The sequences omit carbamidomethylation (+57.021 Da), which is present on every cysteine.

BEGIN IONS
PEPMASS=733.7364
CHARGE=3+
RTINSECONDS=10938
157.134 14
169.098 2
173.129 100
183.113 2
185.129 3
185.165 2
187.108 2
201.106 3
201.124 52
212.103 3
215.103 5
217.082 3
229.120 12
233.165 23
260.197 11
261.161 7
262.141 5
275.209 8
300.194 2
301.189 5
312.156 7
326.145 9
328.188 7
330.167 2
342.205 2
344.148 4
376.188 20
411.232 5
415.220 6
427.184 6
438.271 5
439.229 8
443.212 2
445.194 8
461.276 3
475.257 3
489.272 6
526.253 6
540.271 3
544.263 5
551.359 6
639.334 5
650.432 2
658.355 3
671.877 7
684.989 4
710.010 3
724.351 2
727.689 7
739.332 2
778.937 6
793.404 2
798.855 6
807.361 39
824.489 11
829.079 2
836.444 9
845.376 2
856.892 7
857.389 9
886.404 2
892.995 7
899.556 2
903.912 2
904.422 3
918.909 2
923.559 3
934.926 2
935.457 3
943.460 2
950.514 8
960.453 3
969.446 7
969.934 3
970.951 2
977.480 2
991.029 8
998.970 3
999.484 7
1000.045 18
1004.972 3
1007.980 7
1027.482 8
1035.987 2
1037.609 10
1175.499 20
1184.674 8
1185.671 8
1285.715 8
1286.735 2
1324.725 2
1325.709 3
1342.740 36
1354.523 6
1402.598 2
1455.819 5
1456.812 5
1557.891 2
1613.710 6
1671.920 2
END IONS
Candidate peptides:
* TVVDIDTIGTFNVSSVLYKK 0.99
PTMs: none
Calculated monoisotopic mass: 2198.1835 Da
Mass error: +1.8 ppm
Explained intensity: 54%
Cleavages seen: 16 of 19
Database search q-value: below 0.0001
Order taken from the database: T1-V2
What each peak is: 173.129: a2 | 201.124: b2 | 1342.740: y12 | 1000.045: y18(2+) | 229.120: internal DI | 824.489: y7 | 1037.609: y9 | 836.444: y15(2+) | 950.514: y17(2+) | 1185.671: y10+i | 991.029: y18-H2O(2+) | 445.194: internal DIDT | 275.209: y2 | 1285.715: y11 | 1184.674: y10 | 892.995: y16(2+) | 671.877: y12(2+) | 312.156: internal IDT-H2O | 328.188: internal VDI | 415.220: b4 | 551.359: y4 | 778.937: y14(2+) | 1456.812: y13+i | 215.103: internal VD | 1455.819: y13 | 438.271: y3 | 344.148: internal DID | 1325.709: y12-NH3 | 923.559: y8 | 217.082: internal DT | 300.194: b3 | 443.212: internal VDID | 187.108: internal VS | 1671.920: y15 | 650.432: y5 | 169.098: internal VS-H2O | 330.167: internal IDT | 183.113: b2-H2O | 1324.725: y12-H2O

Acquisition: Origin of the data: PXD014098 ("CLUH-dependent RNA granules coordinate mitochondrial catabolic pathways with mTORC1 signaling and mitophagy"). Sampled organism(s): Mus musculus. Sample conditions: material: primary hepatocytes; genotype: liver-specific Cluh knockout. Proteins were proteolysed with trypsin. Spectra from Q Exactive, fragmentation method HCD.